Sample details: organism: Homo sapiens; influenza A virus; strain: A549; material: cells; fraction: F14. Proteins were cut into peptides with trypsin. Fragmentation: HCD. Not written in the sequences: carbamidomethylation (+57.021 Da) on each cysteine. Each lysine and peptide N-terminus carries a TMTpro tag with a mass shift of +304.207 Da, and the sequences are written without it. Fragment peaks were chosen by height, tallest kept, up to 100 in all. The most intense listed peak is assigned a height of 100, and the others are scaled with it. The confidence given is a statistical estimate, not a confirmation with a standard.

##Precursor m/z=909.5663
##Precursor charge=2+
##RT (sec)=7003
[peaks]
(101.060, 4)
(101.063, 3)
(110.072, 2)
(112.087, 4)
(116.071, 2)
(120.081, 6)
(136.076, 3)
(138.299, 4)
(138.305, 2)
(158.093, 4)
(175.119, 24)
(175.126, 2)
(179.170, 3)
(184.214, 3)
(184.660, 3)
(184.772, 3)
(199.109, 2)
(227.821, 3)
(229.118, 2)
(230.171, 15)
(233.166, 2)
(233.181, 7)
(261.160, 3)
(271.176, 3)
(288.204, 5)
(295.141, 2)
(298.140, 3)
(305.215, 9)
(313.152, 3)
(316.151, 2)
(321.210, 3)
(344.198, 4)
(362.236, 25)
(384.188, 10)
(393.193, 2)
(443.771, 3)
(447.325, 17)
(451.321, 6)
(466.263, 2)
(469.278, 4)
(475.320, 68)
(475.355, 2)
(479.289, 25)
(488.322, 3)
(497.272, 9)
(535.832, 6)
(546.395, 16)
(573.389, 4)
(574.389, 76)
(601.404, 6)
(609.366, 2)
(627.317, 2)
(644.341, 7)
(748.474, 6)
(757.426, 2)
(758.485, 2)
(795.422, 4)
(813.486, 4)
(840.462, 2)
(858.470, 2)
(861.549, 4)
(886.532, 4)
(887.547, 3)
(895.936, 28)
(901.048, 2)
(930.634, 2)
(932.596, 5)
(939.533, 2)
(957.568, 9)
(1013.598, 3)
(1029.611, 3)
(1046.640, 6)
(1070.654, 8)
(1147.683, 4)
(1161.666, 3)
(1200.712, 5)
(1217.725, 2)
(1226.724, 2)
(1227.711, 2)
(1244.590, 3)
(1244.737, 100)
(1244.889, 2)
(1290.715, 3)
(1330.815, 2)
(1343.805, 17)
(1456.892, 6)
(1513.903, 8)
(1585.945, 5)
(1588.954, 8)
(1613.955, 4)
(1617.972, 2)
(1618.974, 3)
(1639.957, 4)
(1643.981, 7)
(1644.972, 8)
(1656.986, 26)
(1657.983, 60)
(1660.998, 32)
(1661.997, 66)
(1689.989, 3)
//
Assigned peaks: {"175.119": "y1", "288.204": "y2", "488.322": "y4", "601.404": "y5", "748.474": "y6", "861.549": "y7", "932.596": "y8", "1046.640": "y9", "1147.683": "y10", "1244.737": "y11", "1343.805": "y12", "1456.892": "y13", "362.236": "b1", "475.320": "b2", "574.389": "b3", "886.532": "b6", "957.568": "b7", "1070.654": "b8", "1217.725": "b9", "1330.815": "b10", "158.093": "y1-NH3", "271.176": "y2-NH3", "1029.611": "y9-NH3", "1226.724": "y11-H2O", "1227.711": "y11-NH3", "1513.903": "b12-NH3", "447.325": "a2", "546.395": "a3", "901.048": "prec-NH3 2+", "199.109": "internal-PT", "233.166": "internal-IF-CO", "261.160": "internal-IF", "295.141": "internal-PTN-H2O", "313.152": "internal-PTN", "384.188": "internal-PTNA", "497.272": "internal-PTNAI", "644.341": "internal-PTNAIF", "112.087": "imm R-NH3", "120.081": "imm F", "305.215": "intact tag"}
Best match: GLVPTNAIFITVLR (confidence 99%)
Modifications: only the fixed ones; Mass error: +4.5 ppm; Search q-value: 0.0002; From protein: Galactosylceramide sulfotransferase (GAL3ST1, Q99999); Protein positions: 151-164; Species: Homo sapiens; Measured neutral mass: 1817.118 Da